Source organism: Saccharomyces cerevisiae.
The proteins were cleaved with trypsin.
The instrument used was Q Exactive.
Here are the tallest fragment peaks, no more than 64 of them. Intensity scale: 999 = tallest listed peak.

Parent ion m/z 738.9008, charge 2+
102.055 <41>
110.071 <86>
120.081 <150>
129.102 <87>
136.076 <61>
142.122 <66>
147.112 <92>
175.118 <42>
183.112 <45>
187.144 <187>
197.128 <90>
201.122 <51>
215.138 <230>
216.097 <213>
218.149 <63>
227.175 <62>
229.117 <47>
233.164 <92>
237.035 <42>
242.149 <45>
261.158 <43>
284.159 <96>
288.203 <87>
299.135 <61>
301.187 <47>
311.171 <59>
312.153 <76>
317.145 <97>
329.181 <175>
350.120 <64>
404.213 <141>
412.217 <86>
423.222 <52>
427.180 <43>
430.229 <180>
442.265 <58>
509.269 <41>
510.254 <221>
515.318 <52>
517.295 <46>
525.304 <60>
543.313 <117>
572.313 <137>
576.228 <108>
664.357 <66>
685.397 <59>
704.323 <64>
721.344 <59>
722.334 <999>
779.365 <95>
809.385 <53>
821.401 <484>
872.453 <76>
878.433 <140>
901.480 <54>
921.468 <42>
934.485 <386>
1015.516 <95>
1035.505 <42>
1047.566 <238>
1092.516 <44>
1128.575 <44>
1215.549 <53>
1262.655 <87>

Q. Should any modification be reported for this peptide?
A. None.

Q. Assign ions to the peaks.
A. 102.055 = imm E; 120.081 = imm F; 129.102 = y1-H2O; 147.112 = y1; 187.144 = a2; 197.128 = b2-H2O; 215.138 = b2; 216.097 = internal SQ; 227.175 = internal LI; 242.149 = internal QL; 284.159 = b3-H2O; 299.135 = internal TSQ-H2O; 311.171 = internal SQL-H2O; 312.153 = internal VPD; 317.145 = internal TSQ; 329.181 = internal SQL; 412.217 = b4-H2O; 423.222 = y3; 430.229 = b4; 442.265 = internal SQLI; 510.254 = y4; 515.318 = a5; 525.304 = b5-H2O; 543.313 = b5; 576.228 = internal PDSFE; 704.323 = y6-H2O; 722.334 = y6; 821.401 = y7; 934.485 = y8; 1047.566 = y9; 1262.655 = y11

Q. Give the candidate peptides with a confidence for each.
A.
1. ITSQLIVPDSFEK 0.99

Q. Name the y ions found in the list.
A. y1, y3, y4, y6, y7, y8, y9 and y11.

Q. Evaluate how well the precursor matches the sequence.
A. Calculated m/z: 738.9009; error: -0.1 ppm.

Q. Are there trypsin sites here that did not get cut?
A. Zero.

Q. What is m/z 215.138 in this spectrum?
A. For m/z 215.138, the assignment is b2: the first 2 residues (IT), charge 1+.